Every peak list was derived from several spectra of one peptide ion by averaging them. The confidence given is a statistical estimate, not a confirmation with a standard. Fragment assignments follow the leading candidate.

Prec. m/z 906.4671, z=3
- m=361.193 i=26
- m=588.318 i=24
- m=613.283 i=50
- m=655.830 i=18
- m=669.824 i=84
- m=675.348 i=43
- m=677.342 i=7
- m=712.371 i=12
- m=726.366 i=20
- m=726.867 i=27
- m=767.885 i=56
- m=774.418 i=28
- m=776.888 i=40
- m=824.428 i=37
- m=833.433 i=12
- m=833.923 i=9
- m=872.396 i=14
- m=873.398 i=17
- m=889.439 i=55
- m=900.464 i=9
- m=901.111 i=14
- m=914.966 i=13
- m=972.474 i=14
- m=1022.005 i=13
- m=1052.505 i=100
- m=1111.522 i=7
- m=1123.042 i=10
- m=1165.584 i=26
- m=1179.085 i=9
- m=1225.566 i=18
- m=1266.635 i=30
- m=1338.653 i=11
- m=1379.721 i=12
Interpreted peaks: 361.193 [y(2) +WR] | 588.318 [y(4) +NI] | 675.348 [y(5) +S] | 774.418 [y(6) +V] | 889.439 [y(7) +D] | 1052.505 [y(8) +Y] | 1165.584 [y(9) +L] | 1266.635 [y(10) +T] | 1379.721 [y(11) +I] | 872.396 [b(7)] | 1111.522 [b(10) +PAA] | 1225.566 [b(11) +N] | 613.283 [b(11)^2] | 1338.653 [b(12) +I] | 669.824 [b(12)^2] | 726.366 [b(13)^2 +I] | 776.888 [b(14)^2 +T] | 833.433 [b(15)^2 +L] | 914.966 [b(16)^2 +Y] | 972.474 [b(17)^2 +D] | 1022.005 [b(18)^2 +V] | 1179.085 [b(21)^2 +SNI] | 767.885 [b(14)-H2O^2] | 824.428 [b(15)-H2O^2] | 900.464 [prec-H2O^3] | 726.867 [b(13)^2 isotope] | 833.923 [b(15)^2 isotope]
Shortlist:
- LSQFC[+57.0215]HVPAANIITLYDVSNIWR [very strong]
Mods: carbamidomethylation on C5 | Molecular formula: C124H189N33O34S | Calculated mass: 2716.3795 Da | Explained intensity: 91% | Bond coverage: 12 of 22

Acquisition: The origin of the sample is Zea mays. Fragmentation: CID.